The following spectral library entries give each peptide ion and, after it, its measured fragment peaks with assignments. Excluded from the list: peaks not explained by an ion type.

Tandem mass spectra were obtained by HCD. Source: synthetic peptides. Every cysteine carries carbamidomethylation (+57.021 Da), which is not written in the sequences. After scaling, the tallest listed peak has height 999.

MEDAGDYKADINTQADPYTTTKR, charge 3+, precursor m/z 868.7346
175.119 115 y1
233.096 186 a2
261.090 255 b2
376.116 197 b3
433.740 999 y7(2+)
491.253 128 y8(2+)
619.204 103 b6
641.325 96 y11(2+)
712.809 135 b13(2+)
754.888 104 y13(2+)
768.325 170 b14-NH3(2+)
776.831 104 b14(2+)
782.042 175 y21(3+)
812.350 100 b15(2+)
825.053 100 y22(3+)
860.857 92 b16-H2O(2+)
862.729 419 p-H2O(3+)
863.064 801 p-NH3(3+)
866.473 879 y7
911.970 97 y16(2+)
981.501 390 y8
993.500 209 y17(2+)
1052.537 386 y9
1079.525 267 y19(2+)
1096.424 112 b10
1115.043 130 y20(2+)
1164.049 95 y21-NH3(2+)
1172.558 275 y21(2+)
1173.054 431 y21(2+) 13C
1180.592 104 y10
1209.511 123 b11
1738.725 211 b16
How sure: 99%